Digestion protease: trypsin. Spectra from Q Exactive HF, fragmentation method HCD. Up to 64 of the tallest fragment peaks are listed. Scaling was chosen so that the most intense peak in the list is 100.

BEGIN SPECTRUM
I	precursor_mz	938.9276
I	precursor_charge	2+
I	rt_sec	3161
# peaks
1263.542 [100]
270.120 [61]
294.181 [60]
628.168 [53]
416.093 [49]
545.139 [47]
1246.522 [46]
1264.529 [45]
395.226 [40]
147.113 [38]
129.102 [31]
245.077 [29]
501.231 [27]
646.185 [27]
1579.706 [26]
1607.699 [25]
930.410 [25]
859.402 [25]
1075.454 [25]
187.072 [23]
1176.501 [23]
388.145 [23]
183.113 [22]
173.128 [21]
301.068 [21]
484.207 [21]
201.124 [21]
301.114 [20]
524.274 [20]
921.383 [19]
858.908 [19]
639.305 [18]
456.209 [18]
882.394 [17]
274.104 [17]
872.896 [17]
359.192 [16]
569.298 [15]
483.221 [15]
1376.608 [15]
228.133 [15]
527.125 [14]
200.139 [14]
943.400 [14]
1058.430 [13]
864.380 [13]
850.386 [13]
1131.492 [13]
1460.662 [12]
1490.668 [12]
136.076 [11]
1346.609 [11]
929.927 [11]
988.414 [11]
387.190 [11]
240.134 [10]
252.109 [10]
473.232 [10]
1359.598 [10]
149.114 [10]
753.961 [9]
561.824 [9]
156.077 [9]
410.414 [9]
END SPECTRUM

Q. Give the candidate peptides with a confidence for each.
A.
  LSGENISTSGERDNFHN, 99%

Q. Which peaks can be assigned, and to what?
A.
- a2, 173.128
- b2-H2O, 183.113
- int. GE, 187.072
- int. NI-CO, 200.139
- b2, 201.124
- int. NI, 228.133
- b3-H2O, 240.134
- y2-H2O, 252.109
- y2, 270.120
- int. SGE, 274.104
- int. GEN, 301.114
- a4, 359.192
- b4, 387.190
- int. SGEN, 388.145
- b5-H2O, 483.221
- b5-NH3, 484.207
- b5, 501.231
- b16-NH3++, 864.380
- b16++, 872.896
- y16++, 882.394
- prec-H2O++, 929.927
- prec-NH3++, 930.410
- y8, 988.414
- y9-NH3, 1058.430
- y9, 1075.454
- y10, 1176.501
- y11-NH3, 1246.522
- y11, 1263.542
- b13, 1346.609
- y12-NH3, 1359.598
- y12, 1376.608
- b14, 1460.662
- y13, 1490.668
- b15, 1607.699

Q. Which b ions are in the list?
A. b2, b4, b5, b13, b14, b15 and b16.